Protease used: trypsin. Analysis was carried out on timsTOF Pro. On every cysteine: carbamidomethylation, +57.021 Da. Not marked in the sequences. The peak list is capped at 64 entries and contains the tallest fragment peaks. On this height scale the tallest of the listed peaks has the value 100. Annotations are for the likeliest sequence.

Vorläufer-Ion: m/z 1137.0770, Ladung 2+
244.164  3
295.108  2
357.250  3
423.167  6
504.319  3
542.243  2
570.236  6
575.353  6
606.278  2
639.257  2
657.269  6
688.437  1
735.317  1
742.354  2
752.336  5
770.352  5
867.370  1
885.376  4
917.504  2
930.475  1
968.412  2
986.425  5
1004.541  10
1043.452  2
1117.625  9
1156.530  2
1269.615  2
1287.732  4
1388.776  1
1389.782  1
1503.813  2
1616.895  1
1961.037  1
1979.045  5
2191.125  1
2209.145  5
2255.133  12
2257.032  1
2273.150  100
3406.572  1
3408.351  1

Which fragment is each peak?
244.164 (y2 +PK); 357.250 (y3 +L); 504.319 (y4 +F); 575.353 (y5 +A); 688.437 (y6 +I); 917.504 (y8 +DN); 1004.541 (y9 +S); 1117.625 (y10 +I); 1287.732 (y12 +GI); 1388.776 (y13 +T); 1503.813 (y14 +D); 1616.895 (y15 +L); 1979.045 (y18 +QFS); 295.108 (b2 +FM[Oxidation]); 423.167 (b3 +Q); 570.236 (b4 +F); 657.269 (b5 +S); 770.352 (b6 +L); 885.376 (b7 +D); 986.425 (b8 +T); 1043.452 (b9 +G); 1156.530 (b10 +I); 1269.615 (b11 +I); 1961.037 (y18-18); 639.257 (b5-18); 752.336 (b6-18); 867.370 (b7-18); 968.412 (b8-18); 542.243 (a4); 742.354 (a6); 2273.150 (parent); 1389.782 (y13 iso1)

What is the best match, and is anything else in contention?
1) FM[Oxidation]QFSLDTGIISDNIAFLPK | 0.99

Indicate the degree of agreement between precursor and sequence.
The error is -2.4 ppm, given a calculated m/z of 1137.0798.

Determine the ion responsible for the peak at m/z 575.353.
m/z 575.353 is due to y5, that is, the last 5 residues (AFLPK), charge 1+.